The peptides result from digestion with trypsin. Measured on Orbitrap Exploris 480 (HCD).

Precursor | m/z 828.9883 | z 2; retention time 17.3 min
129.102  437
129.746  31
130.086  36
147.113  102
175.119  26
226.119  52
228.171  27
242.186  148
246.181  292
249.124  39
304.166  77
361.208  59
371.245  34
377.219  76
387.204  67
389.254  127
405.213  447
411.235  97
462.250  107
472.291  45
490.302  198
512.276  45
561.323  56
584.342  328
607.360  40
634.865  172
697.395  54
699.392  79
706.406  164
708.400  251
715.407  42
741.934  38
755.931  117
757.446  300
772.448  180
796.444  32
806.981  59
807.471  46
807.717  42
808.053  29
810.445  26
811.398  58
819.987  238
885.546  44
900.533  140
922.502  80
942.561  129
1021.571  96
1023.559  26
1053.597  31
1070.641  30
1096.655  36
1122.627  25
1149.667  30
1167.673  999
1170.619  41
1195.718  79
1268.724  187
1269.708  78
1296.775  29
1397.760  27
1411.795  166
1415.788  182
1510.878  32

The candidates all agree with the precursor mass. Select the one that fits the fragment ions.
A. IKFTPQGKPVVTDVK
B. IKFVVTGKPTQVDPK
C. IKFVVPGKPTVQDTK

Choice A (IKFTPQGKPVVTDVK).

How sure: very strong, 99%
Peaks accounted for:
y1	147.113
y2	246.181
y3	361.208
y4	462.250
y5	561.323
y7	757.446
y8	885.546
y9	942.561
y11	1167.673
y11(2+)	584.342
y12	1268.724
y12(2+)	634.865
y13	1415.788
y13(2+)	708.400
b2	242.186
b3	389.254
b4	490.302
b6	715.407
b8	900.533
b10	1096.655
b11	1195.718
b12	1296.775
b13	1411.795
b13(2+)	706.406
b14	1510.878
b14(2+)	755.931
y1-H2O	129.102
y1-NH3	130.086
y2-H2O	228.171
y10-NH3	1053.597
y11-H2O	1149.667
y13-H2O(2+)	699.392
b3-H2O	371.245
b4-H2O	472.291
b6-H2O	697.395
prec-H2O(2+)	819.987
int. PQ	226.119
int. FT	249.124
int. KFT	377.219
int. PQGK	411.235
int. PQGKPV	607.360